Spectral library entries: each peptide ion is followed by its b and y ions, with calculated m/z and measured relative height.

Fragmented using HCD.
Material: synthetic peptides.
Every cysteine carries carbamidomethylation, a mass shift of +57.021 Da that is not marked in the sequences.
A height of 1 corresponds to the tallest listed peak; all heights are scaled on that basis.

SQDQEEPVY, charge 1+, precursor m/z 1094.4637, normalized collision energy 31
"182.081","0.100" y1+
"216.098","0.210" b2+
"281.150","0.360" y2+
"331.125","0.550" b3+
"378.202","1.000" y3+
"459.183","0.450" b4+
"507.245","0.160" y4+
"588.226","0.560" b5+
"717.269","0.600" b6+
"814.321","0.080" b7+
"913.390","0.170" b8+

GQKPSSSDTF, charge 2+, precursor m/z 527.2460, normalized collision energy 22
"166.086","1.000" y1+
"186.087","0.420" b2+
"267.134","0.510" y2+
"314.182","0.210" b3+
"382.161","0.040" y3+
"394.183","0.090" b8++
"411.235","0.020" b4+
"444.707","0.830" b9++
"469.193","0.040" y4+
"498.267","0.070" b5+
"498.735","0.020" y9++
"556.225","0.030" y5+
"585.299","0.090" b6+
"643.257","0.010" y6+
"672.331","0.110" b7+
"740.310","0.690" y7+
"787.358","0.570" b8+
"868.405","0.490" y8+
"888.406","0.920" b9+

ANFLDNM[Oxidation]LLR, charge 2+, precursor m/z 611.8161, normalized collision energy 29
"175.119","0.200" y1+
"186.087","0.800" b2+
"288.203","0.100" y2+
"333.156","0.440" b3+
"401.287","0.090" y3+
"445.742","0.030" y7++
"446.240","0.020" b4+
"519.276","0.130" y8++
"548.323","0.060" y4+
"662.365","0.250" y5+
"777.392","1.000" y6+
"890.476","0.680" y7+
"1037.545","0.370" y8+

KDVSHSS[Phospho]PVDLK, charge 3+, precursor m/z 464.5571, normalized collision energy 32
"147.113","0.590" y1+
"244.129","0.050" b2+
"260.197","1.000" y2+
"284.148","0.070" b5++
"286.176","0.030" y5++
"327.664","0.030" b6++
"343.198","0.060" b3+
"375.224","0.140" y3+
"430.230","0.040" b4+
"474.292","0.040" y4+
"481.721","0.060" y8++
"525.237","0.070" y9++
"566.737","0.100" b10++
"571.345","0.320" y5+
"574.771","0.090" y10++
"623.279","0.030" b11++
"632.284","0.130" y11++
"654.321","0.020" b6+
"825.375","0.040" y7+
"1132.467","0.030" b10+

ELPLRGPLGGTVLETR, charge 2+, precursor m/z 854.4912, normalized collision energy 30
"175.119","0.100" y1+
"243.134","0.020" b2+
"276.167","0.520" y2+
"340.187","0.020" b3+
"518.293","0.010" y4+
"595.848","0.030" b12++
"609.372","0.130" b5+
"628.359","0.020" y12++
"666.393","0.020" b6+
"716.912","0.010" b14++
"733.428","0.140" y14++
"775.431","0.010" y7+
"789.970","1.000" y15++
"876.530","0.010" b8+
"1042.589","0.060" y10+
"1099.611","0.250" y11+
"1190.689","0.060" b12+
"1303.773","0.050" b13+
"1432.816","0.340" b14+
"1533.864","0.060" b15+

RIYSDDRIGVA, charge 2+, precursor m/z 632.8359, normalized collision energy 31
"189.123","0.040" y2+
"246.145","0.010" y3+
"270.192","0.030" b2+
"359.229","0.020" y4+
"433.256","0.040" b3+
"453.725","0.200" b7++
"510.267","0.040" b8++
"515.330","0.390" y5+
"538.778","0.070" b9++
"588.312","0.180" b10++
"630.357","1.000" y6+
"635.315","0.950" b5+
"745.384","0.030" y7+
"750.342","0.290" b6+
"832.416","0.050" y8+
"906.443","0.010" b7+
"995.479","0.110" y9+
"1108.563","0.140" y10+

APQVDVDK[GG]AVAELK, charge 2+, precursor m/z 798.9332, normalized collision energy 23
"147.113","0.160" y1+
"169.097","0.110" b2+
"260.197","0.250" y2+
"297.156","0.200" b3+
"389.239","0.150" y3+
"396.224","0.360" b4+
"460.277","0.330" y4+
"511.251","0.210" b5+
"559.345","0.080" y5+
"610.320","0.200" b6+
"630.382","0.120" y6+
"669.338","0.090" b12++
"714.888","0.610" y12++
"725.346","0.160" b7+
"725.880","0.090" b13++
"763.415","1.000" y13++
"872.520","0.250" y7+
"967.484","0.140" b8+
"987.547","0.360" y8+
"1038.521","0.100" b9+
"1086.615","0.300" y9+
"1137.590","0.280" b10+
"1201.642","0.740" y10+
"1208.627","0.150" b11+
"1300.711","0.450" y11+
"1337.670","0.280" b12+
"1428.769","0.160" y12+